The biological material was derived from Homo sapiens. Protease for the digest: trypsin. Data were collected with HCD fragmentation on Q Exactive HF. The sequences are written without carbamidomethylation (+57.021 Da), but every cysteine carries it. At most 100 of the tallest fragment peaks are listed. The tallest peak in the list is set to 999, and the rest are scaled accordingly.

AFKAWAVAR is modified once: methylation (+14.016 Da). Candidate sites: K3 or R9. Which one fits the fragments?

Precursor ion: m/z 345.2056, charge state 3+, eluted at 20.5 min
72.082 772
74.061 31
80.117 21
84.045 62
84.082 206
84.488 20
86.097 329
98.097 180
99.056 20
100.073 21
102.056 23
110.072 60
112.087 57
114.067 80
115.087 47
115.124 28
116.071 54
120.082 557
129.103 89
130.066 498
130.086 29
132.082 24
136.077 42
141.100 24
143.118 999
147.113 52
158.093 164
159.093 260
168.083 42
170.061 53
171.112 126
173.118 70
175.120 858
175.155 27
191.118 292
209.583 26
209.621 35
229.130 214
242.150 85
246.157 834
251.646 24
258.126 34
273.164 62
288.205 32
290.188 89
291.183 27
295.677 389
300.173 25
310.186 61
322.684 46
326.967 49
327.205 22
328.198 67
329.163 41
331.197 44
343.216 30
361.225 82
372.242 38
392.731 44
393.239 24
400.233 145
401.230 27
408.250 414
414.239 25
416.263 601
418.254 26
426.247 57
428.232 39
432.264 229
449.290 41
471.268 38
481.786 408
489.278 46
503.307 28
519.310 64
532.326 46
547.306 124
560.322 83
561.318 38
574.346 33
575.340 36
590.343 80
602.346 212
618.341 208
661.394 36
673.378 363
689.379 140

Modification at K3 explains y1 at 175.120, y2 at 246.157 and y4 at 416.263; modification at R9 does not. The site of modification is K3; the peptide is AFK[Methyl]AWAVAR.

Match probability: 90%
Labelled peaks: 175.12: y1 | 246.16: y2 | 173.12: y3^2+ | 416.26: y4 | 602.35: y5 | 673.38: y6 | 408.25: y7^2+ | 481.79: y8^2+ | 361.23: b3 | 432.26: b4 | 618.34: b5 | 689.38: b6 | 158.09: y1-NH3 | 229.13: y2-NH3 | 328.20: y3-NH3 | 343.22: b3-H2O | 191.12: a2 | 143.12: int. AV-CO | 171.11: int. AV | 242.15: int. AVA | 258.13: int. AW | 290.19: int. FK[Methyl] | 329.16: int. AWA | 400.23: int. K[Methyl]AW | 428.23: int. AWAV | 547.31: int. FK[Methyl]AW | 72.08: imm. V | 112.09: imm. R-NH3 | 120.08: imm. F | 159.09: imm. W